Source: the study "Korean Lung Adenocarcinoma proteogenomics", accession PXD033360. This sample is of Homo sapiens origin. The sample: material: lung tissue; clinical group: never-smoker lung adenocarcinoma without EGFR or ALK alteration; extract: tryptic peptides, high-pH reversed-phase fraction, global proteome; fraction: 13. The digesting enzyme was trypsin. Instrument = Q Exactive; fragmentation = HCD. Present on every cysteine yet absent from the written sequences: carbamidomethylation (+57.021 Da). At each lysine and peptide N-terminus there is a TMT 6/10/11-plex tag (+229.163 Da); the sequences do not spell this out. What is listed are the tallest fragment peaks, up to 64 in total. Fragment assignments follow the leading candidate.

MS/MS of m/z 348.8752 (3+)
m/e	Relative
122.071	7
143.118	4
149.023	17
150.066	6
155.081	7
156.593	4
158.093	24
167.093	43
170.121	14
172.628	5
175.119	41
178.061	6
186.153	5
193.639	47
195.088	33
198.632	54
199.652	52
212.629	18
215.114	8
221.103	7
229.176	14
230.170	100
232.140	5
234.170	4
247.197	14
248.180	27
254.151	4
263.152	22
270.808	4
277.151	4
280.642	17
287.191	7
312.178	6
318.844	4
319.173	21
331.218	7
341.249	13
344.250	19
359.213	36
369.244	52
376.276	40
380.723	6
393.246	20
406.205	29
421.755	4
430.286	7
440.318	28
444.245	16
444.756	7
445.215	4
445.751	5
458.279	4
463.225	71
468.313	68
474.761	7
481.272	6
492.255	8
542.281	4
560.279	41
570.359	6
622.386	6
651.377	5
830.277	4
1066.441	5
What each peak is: 175.119 y1; 232.140 y2; 319.173 y3; 406.205 y4; 463.225 y5; 155.081 y5³⁺; 560.279 y6; 280.642 y6²⁺; 193.639 b1²⁺; 158.093 y1-NH3; 215.114 y2-NH3; 445.215 y5-H2O; 468.313 b2-NH3; 234.170 b2-H2O²⁺; 622.386 b4-NH3; 254.151 internal-VPG; 230.170 cleaved tag
Plausible peptides:
* RVPGSSGR (99%)
PTMs: only the fixed ones; Calculated monoisotopic mass: 1043.6039 Da; Precursor mass error: -0.1 ppm; Share of listed intensity explained: 42%; Backbone bonds with an ion: 7 of 7; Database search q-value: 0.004; Source protein: Serine/threonine-protein kinase OSR1 (OXSR1, O95747); Location: 320-327; Organism: Homo sapiens; Neutral mass: 1043.604 Da; Stretches of unproven order: none